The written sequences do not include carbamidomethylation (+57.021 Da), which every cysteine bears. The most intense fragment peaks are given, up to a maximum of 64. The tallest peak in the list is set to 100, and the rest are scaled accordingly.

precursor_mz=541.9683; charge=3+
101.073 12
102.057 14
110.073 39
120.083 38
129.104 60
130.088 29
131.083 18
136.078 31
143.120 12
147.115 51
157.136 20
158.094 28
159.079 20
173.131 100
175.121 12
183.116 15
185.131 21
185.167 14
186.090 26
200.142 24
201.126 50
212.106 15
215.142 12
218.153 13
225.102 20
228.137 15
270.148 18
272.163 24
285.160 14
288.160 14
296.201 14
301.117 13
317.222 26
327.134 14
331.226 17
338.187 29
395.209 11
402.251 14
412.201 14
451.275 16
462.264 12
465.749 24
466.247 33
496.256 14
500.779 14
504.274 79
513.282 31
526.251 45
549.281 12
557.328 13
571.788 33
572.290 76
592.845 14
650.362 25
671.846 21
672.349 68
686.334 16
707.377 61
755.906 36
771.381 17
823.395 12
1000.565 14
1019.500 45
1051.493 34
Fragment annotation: y1 at 147.12, y4 at 462.26, y9 at 1000.57, y9²⁺ at 500.78, y10²⁺ at 557.33, y11²⁺ at 592.85, y12²⁺ at 650.36, y13²⁺ at 707.38, y14²⁺ at 755.91, y14³⁺ at 504.27, y1-H2O at 129.10, y1-NH3 at 130.09
Sequences that fit:
* IPNDAIAVRPDLSDK 90%
Mods: none
Calculated monoisotopic mass: 1622.8628 Da
Precursor mass error: +12.5 ppm
From protein: Phosphate/phosphite/phosphonate ABC transporter substrate-binding protein (RAK27_02665, A0AAW9JMC6)
Stretches of unproven order: A7-D11, L12-D14

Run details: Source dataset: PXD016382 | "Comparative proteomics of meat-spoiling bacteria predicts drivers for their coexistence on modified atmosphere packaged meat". The sample: material: bacterial cells; medium: meat simulation medium; time: exponential growth phase. Protein cleavage by trypsin. Setup: Q Exactive HF-X, HCD.